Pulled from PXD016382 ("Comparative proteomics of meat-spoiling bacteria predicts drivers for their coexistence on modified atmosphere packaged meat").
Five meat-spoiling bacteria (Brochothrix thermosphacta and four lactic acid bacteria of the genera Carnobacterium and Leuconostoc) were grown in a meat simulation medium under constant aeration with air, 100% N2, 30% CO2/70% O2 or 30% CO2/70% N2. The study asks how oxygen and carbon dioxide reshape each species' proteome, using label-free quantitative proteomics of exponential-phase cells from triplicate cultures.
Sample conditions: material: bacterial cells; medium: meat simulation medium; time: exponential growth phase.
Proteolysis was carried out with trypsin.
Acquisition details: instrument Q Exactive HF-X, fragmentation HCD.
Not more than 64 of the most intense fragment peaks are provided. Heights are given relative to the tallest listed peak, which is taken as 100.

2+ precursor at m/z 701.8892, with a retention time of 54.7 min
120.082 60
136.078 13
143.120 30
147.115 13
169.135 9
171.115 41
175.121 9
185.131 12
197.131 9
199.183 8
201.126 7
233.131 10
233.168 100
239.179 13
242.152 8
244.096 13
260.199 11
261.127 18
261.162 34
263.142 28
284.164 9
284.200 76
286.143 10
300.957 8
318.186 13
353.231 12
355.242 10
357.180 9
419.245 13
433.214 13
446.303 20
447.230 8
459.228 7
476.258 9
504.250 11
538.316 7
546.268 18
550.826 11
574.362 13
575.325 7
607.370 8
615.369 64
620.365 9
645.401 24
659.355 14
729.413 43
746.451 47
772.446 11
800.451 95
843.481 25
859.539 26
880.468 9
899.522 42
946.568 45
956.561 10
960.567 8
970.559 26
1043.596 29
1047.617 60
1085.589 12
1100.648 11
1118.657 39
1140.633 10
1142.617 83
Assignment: FLGDAVANPVRPF
Confidence: 0.99
Calculated monoisotopic mass: 1401.7405 Da | Precursor error: +16.6 ppm | Matched intensity: 54% | Backbone bonds with an ion: 9 of 12 | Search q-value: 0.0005 | Cleavage: one end was not made by the enzyme | Order not fixed by the main ion series: F1-L2, P9-V10, P12-F13
Labelled peaks:
y2 263.142
y3 419.245
y5 615.369
y6 729.413
y7 800.451
y8 899.522
y9 970.559
y10 1085.589
y11 1142.617
b2 261.162
b3 318.186
b4 433.214
b5 504.250
b11 1140.633
a2 233.168
a5 476.258
internal LG-CO 143.120
internal PV-CO 169.135
internal LG 171.115
internal PV 197.131
internal AVA 242.152
internal GDA 244.096
internal LGD 286.143
internal PVR 353.231
internal LGDA 357.180
imm F 120.082